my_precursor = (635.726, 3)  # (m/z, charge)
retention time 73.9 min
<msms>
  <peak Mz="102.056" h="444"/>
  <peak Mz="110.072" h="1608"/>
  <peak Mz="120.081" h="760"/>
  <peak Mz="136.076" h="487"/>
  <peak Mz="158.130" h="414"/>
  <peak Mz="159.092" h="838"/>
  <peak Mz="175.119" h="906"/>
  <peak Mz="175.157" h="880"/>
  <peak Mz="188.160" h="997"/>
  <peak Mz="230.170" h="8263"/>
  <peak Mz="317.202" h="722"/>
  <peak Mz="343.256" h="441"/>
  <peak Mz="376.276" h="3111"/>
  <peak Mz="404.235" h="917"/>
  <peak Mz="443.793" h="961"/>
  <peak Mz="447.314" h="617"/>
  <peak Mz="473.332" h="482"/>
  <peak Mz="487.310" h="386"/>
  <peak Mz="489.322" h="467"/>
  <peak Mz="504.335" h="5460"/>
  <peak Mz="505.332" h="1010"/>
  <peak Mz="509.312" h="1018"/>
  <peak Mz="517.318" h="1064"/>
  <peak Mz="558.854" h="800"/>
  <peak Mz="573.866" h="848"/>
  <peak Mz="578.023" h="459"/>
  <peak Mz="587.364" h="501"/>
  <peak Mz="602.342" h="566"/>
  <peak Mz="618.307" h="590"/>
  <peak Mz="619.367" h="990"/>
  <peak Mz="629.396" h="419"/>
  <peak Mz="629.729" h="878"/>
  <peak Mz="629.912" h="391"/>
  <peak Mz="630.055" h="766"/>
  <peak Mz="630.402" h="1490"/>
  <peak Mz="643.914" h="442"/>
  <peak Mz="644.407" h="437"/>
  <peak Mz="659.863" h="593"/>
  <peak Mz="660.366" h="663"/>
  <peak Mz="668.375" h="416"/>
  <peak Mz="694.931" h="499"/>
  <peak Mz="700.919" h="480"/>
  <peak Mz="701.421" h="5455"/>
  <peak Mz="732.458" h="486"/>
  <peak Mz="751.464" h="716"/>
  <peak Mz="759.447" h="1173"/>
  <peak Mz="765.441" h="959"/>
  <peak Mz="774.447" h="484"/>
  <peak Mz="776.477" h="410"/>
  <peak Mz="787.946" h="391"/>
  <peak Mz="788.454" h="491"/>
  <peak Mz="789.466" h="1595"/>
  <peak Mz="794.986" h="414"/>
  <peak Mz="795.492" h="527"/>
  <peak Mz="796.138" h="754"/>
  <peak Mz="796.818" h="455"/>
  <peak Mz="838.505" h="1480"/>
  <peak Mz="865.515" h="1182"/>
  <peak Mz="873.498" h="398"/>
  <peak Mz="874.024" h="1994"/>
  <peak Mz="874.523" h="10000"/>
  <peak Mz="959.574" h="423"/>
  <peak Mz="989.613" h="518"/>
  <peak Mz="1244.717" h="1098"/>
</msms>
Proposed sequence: [TMT6plex]-SSLLEK[TMT6plex]GLDGAK[TMT6plex]
Probability correct: 0.99
Formula: C76[13C]12H152N17[15N]3O25; Explained intensity: 53%; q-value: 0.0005; Protein: Dermcidin (DCD, P81605); Species: Homo sapiens; Measured neutral mass: 1904.156 Da; Order not shown by the fragments: none
Explained peaks: 376.28 is y1 | 447.31 is y2 | 504.34 is y3 | 619.37 is y4 | 789.47 is y6 | 573.87 is y7(2+) | 694.93 is y9(2+) | 751.46 is y10(2+) | 794.99 is y11(2+) | 317.20 is b1 | 404.24 is b2 | 517.32 is b3 | 630.40 is b4 | 759.45 is b5 | 558.85 is b6(2+) | 587.36 is b7(2+) | 643.91 is b8(2+) | 701.42 is b9(2+) | 765.44 is b11(2+) | 487.31 is y3-17 | 602.34 is y4-17 | 489.32 is a3 | 629.73 is precursor-18(3+) | 630.06 is precursor-17(3+) | 102.06 is immonium E | 230.17 is cleaved tag | 795.49 is y11(2+) 13C

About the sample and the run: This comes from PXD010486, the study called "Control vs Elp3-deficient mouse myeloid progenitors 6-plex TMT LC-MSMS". Sample source (organism): Mus musculus. Conditions of this sample: material: bone marrow myeloid progenitor cells (Lineage- Sca1- Kit+); genotypes mixed: control (Elp3 floxed) and Elp3-deficient (Elp3 floxed vav-iCre), 3 each. The digesting enzyme was trypsin. Tandem mass spectra were obtained on Q Exactive.